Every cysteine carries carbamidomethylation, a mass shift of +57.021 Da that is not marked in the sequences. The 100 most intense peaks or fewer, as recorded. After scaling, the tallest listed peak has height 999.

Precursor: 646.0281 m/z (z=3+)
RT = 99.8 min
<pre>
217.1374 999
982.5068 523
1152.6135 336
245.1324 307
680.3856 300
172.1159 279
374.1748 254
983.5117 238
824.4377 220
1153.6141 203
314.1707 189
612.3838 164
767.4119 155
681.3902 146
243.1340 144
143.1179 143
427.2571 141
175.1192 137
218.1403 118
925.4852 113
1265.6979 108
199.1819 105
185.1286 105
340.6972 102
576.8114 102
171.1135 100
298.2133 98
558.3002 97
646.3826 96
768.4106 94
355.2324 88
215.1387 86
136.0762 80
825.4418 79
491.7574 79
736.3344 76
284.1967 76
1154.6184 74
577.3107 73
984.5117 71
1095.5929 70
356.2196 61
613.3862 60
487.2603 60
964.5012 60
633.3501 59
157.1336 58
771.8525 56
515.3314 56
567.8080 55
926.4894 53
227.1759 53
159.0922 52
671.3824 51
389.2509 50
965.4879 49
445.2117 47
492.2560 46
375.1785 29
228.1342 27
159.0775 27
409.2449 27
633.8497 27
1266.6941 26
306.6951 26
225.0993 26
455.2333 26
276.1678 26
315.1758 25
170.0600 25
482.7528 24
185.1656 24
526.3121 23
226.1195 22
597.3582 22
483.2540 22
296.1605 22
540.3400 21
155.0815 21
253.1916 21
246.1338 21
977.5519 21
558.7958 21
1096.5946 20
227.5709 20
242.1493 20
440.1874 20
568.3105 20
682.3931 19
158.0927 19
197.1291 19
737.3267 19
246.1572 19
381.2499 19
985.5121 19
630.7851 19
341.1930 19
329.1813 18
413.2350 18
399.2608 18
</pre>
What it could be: {"MIELALIGIGTGSPGHLTR": "very high, 99%"}
Calculated mass: 1935.0612 Da | Measured neutral mass: 1935.062 Da
Ion assignments: 143.1179: internal IG-CO; 155.0815: internal PG; 157.1336: internal LA-CO; 158.0927: y_1-NH3+; 159.0775: internal GT; 171.1135: internal IG; 175.1192: y_1+; 185.1286: internal LA; 197.1291: internal LT-H2O; 199.1819: internal LI-CO; 215.1387: internal LT; 217.1374: a_2+; 218.1403: a_2+ iso1; 227.1759: internal LI; 228.1342: internal GIG; 243.1340: internal IE; 245.1324: b_2+; 246.1338: b_2+ iso1; 276.1678: y_2+; 284.1967: internal LIG; 296.1605: internal ELA-H2O; 298.2133: internal LAL; 314.1707: internal ELA; 315.1758: internal ELA iso1; 329.1813: internal GIGT; 340.6972: y_6++; 355.2324: internal ALIG; 356.2196: internal IEL; 374.1748: b_3+; 375.1785: b_3+ iso1; 389.2509: y_3+; 427.2571: internal IELA; 482.7528: y_10-H2O++; 483.2540: y_10-H2O++ iso1; 487.2603: b_4+; 491.7574: y_10++; 492.2560: y_10++ iso1; 526.3121: y_4+; 558.3002: b_5+; 567.8080: y_12-H2O++; 568.3105: y_12-H2O++ iso1; 576.8114: y_12++; 577.3107: y_12++ iso1; 633.3501: y_13++; 633.8497: y_13++ iso1; 671.3824: b_6+; 680.3856: y_6+; 681.3902: y_6+ iso1; 682.3931: y_6+ iso2; 767.4119: y_7+; 768.4106: y_7+ iso1; 824.4377: y_8+; 825.4418: y_8+ iso1; 925.4852: y_9+; 926.4894: y_9+ iso1; 964.5012: y_10-H2O+; 965.4879: y_10-NH3+; 982.5068: y_10+; 983.5117: y_10+ iso1; 984.5117: y_10+ iso2; 985.5121: y_10+ iso3; 1095.5929: y_11+; 1096.5946: y_11+ iso1; 1152.6135: y_12+; 1153.6141: y_12+ iso1; 1154.6184: y_12+ iso2; 1265.6979: y_13+; 1266.6941: y_13+ iso1

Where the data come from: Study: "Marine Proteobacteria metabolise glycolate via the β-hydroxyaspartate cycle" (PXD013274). The origin of the sample is Paracoccus denitrificans PD1222. Sample conditions: strain: PD1222; material: cells; time: mid-exponential phase; extract: SDS lysate, tryptic peptides (SP3). Digestion was done with trypsin. The peptides were measured on Q Exactive.